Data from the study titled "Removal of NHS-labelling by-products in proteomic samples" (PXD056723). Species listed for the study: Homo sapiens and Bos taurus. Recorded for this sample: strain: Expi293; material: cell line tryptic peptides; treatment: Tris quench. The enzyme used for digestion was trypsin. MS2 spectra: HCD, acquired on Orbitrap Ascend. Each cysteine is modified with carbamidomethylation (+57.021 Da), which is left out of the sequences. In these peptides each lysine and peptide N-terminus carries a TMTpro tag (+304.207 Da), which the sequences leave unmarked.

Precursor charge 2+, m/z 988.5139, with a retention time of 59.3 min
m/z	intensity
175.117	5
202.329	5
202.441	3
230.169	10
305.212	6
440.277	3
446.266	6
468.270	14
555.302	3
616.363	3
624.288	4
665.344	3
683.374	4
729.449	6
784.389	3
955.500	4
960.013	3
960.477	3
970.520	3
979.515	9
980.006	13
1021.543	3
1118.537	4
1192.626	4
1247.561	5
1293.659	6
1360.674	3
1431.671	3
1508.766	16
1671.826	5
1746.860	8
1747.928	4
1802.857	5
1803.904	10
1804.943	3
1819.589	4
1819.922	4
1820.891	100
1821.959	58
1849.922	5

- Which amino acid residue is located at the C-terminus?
  Arginine, R.

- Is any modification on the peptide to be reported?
  No.

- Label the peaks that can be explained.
  175.12 y1; 305.21 intact tag; 440.28 a1; 446.27 y4; 468.27 b1; 555.30 b2; 616.36 y6; 665.34 b3-H2O; 683.37 b3; 729.45 y7; 979.52 prec-H2O^2; 980.01 prec-NH3^2; 1021.54 y9; 1118.54 b7; 1192.63 y11; 1247.56 b8; 1293.66 y12; 1360.67 b9; 1431.67 b10; 1508.77 y14

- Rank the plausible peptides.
  1) YSQTGNYELAVALSR | 0.99

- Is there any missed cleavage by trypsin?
  Count: 0.

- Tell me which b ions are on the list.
  b1, b2, b3, b7, b8, b9 and b10.